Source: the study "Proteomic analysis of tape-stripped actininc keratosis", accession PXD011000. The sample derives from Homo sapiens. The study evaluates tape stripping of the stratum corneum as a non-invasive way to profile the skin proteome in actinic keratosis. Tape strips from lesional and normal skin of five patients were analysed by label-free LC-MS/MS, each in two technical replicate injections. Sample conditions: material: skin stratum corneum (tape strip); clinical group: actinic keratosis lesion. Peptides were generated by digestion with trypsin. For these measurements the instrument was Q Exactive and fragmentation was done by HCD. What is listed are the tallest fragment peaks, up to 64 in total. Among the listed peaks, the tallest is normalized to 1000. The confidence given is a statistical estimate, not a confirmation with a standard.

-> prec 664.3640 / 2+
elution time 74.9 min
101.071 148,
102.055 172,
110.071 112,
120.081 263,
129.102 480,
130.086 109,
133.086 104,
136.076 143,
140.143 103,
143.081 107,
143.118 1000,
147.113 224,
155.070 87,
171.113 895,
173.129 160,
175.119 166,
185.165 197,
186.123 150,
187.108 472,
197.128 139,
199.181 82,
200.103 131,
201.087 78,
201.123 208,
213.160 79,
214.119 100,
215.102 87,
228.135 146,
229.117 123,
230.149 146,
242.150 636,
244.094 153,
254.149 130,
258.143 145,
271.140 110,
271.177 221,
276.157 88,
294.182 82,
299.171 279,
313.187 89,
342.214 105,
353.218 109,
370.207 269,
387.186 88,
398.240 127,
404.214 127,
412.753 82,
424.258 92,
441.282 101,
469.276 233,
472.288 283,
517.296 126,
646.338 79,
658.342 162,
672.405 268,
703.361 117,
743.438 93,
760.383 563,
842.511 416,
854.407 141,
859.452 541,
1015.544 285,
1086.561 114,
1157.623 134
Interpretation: AVAAGVVGGEIQEK
Confidence: firm, 99%
Modifications: none | Elemental formula: C57H98N16O20 | Calculated monoisotopic mass: 1326.7143 Da | Mass error: -0.7 ppm | Explained intensity: 59% | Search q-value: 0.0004 | Species: Homo sapiens | Measured neutral mass: 1326.713 Da | Termini: one end was not made by the enzyme | Residues whose order the peaks leave open: A1-V2
Fragment ions:
101.071 148 <immonium Q>,
102.055 172 <immonium E>,
110.071 112 <?>,
120.081 263 <?>,
129.102 480 <y1-18>,
130.086 109 <y1-17>,
133.086 104 <?>,
136.076 143 <?>,
140.143 103 <?>,
143.081 107 <int. AA>,
143.118 1000 <a2>,
147.113 224 <y1>,
155.070 87 <?>,
171.113 895 <b2>,
173.129 160 <?>,
175.119 166 <?>,
185.165 197 <?>,
186.123 150 <?>,
187.108 472 <?>,
197.128 139 <?>,
199.181 82 <?>,
200.103 131 <int. AAG>,
201.087 78 <?>,
201.123 208 <?>,
213.160 79 <?>,
214.119 100 <int. VGG>,
215.102 87 <?>,
228.135 146 <int. AGV>,
229.117 123 <?>,
230.149 146 <?>,
242.150 636 <b3>,
244.094 153 <int. GGE>,
254.149 130 <?>,
258.143 145 <y2-18>,
271.140 110 <?>,
271.177 221 <?>,
276.157 88 <y2>,
294.182 82 <?>,
299.171 279 <int. VAAG>,
313.187 89 <b4>,
342.214 105 <a5>,
353.218 109 <?>,
370.207 269 <b5>,
387.186 88 <y3-17>,
398.240 127 <?>,
404.214 127 <y3>,
412.753 82 <?>,
424.258 92 <?>,
441.282 101 <a6>,
469.276 233 <b6>,
472.288 283 <?>,
517.296 126 <y4>,
646.338 79 <y5>,
658.342 162 <?>,
672.405 268 <?>,
703.361 117 <y6>,
743.438 93 <?>,
760.383 563 <y7>,
842.511 416 <?>,
854.407 141 <?>,
859.452 541 <y8>,
1015.544 285 <y10>,
1086.561 114 <?>,
1157.623 134 <y12>